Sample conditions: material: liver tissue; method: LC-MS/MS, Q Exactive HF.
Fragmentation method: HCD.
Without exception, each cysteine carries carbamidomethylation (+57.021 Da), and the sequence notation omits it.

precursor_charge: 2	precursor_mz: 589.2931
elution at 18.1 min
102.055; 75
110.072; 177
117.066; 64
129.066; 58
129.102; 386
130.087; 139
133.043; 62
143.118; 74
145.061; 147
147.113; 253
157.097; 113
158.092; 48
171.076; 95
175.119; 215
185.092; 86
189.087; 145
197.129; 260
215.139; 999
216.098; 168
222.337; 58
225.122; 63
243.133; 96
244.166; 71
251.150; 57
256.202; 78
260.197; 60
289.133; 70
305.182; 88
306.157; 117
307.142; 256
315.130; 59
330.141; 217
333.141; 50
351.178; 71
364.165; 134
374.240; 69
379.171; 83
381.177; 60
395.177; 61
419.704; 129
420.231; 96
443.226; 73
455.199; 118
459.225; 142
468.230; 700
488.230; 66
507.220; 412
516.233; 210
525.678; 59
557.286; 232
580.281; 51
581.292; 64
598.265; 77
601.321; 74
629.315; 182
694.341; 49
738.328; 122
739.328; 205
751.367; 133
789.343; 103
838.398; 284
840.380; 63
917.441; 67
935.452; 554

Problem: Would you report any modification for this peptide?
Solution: No reportable modification.

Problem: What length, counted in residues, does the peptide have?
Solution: A total of 10 residues.

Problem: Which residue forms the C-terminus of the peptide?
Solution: Lysine, written K.

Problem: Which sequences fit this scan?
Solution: ELPSGHHLCK
Match confidence: almost certain, 99%

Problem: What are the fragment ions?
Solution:
102.055	a1
110.072	Imm-H
117.066	int. SG-28
129.102	y1-18
130.087	y1-17
133.043	Imm-C(cam)
145.061	int. SG
147.113	y1
157.097	int. PS-28
185.092	int. PS
215.139	a2
225.122	b2-18
243.133	b2
251.150	int. HL
289.133	y2-18
307.142	y2
379.171	int. PSGH
419.704	y7(2+)
420.231	y3
459.225	y8-18(2+)
468.230	y8(2+)
516.233	int. PSGHH
557.286	y4
580.281	precursor-18(2+)
629.315	int. PSGHHL
694.341	y5
751.367	y6
838.398	y7
917.441	y8-18
935.452	y8

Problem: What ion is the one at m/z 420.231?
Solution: Peak m/z 420.231 -> y3: the last 3 residues (LCK), charge 1+.

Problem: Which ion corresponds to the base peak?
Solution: The peak at m/z 215.139 is assigned to a2, which represents the first 2 residues (EL), charge 1+, minus CO.

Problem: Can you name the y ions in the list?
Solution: y1, y2, y3, y4, y5, y6, y7 and y8.